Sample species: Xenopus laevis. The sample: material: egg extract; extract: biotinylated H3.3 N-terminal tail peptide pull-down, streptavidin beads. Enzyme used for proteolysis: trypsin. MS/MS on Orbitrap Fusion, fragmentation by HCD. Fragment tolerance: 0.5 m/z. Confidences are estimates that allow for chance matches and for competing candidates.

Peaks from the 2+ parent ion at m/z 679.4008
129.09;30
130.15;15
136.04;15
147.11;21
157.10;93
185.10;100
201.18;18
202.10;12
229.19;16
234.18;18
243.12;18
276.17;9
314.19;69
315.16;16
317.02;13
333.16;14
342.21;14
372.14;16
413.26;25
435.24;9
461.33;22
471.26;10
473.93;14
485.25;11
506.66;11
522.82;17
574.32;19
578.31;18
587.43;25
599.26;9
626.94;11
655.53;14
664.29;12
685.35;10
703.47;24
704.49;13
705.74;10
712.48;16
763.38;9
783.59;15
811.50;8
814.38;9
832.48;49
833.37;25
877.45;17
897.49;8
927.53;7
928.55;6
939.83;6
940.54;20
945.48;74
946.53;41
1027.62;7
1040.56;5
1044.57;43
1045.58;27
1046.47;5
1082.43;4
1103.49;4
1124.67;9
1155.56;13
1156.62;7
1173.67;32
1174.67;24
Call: ALEVLEEIKVSK
How sure: 99%
Modifications: none; Precursor mass error: +0.5 ppm; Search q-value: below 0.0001; Source protein: T-complex protein 1 subunit zeta (cct6a.L, A0A1L8HG76); Location: 130-141; Organism: Xenopus laevis; Observed mass: 1356.787 Da; Stretches of unproven order: A1-L2
Ions assigned:
147.11 → y1
234.18 → y2
333.16 → y3
461.33 → y4
574.32 → y5
703.47 → y6
832.48 → y7
945.48 → y8
1044.57 → y9
522.82 → y9++
1173.67 → y10
587.43 → y10++
185.10 → b2
314.19 → b3
413.26 → b4
897.49 → b8
1124.67 → b10
129.09 → y1-H2O
927.53 → y8-H2O
1027.62 → y9-NH3
157.10 → a2
704.49 → y6 13C
833.37 → y7 13C
946.53 → y8 13C
1045.58 → y9 13C
1174.67 → y10 13C